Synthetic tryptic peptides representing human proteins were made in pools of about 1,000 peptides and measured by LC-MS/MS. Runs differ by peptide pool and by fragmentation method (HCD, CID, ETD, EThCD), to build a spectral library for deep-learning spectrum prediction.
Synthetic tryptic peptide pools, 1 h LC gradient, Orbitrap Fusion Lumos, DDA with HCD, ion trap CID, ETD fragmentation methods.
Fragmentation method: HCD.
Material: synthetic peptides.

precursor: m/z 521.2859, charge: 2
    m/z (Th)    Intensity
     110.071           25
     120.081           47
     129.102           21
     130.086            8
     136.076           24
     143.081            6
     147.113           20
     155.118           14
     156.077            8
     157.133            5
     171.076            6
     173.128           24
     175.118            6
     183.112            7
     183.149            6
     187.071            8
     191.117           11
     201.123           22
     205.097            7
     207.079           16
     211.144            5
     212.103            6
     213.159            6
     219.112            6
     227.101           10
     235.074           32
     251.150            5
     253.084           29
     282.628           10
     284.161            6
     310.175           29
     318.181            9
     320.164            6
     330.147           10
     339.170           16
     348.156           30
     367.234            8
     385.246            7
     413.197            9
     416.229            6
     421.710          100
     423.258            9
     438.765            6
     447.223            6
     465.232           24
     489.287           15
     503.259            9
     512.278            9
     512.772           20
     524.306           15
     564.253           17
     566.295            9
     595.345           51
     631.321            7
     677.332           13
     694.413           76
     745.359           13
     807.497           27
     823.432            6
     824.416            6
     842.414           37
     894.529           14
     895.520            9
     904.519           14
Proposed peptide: M[Oxidation]SIVATIYK
Assignment confidence: confident, 99%
Calculated monoisotopic mass: 1040.5576 Da
Precursor error: -0.4 ppm
Share of listed intensity explained: 45%
Bond coverage: 8 of 8
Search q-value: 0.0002
Measured neutral mass: 1040.557 Da
Peptide ends: one end was not made by the enzyme
Order taken from the database: none
Identified fragments:
y6+: 694.41
y5+: 595.35
b2+: 235.07
b3+: 348.16
y2+: 310.18
y7+: 807.50
immonium Y: 136.08
y1-H2O+: 129.10
y1+: 147.11
prec-NH3++: 512.77
a2+: 207.08
prec-CH4SO++: 489.29
y4+: 524.31
y8+: 894.53
b3-H2O+: 330.15
prec-H2O++: 512.28
y3+: 423.26
y8+ isotope: 895.52
y1-NH3+: 130.09
internal IVAT: 385.25
b4+: 447.22
b2-CH4SO+: 171.08
a3+: 320.16
y8-H2O++: 438.77
b3-CH4SO+: 284.16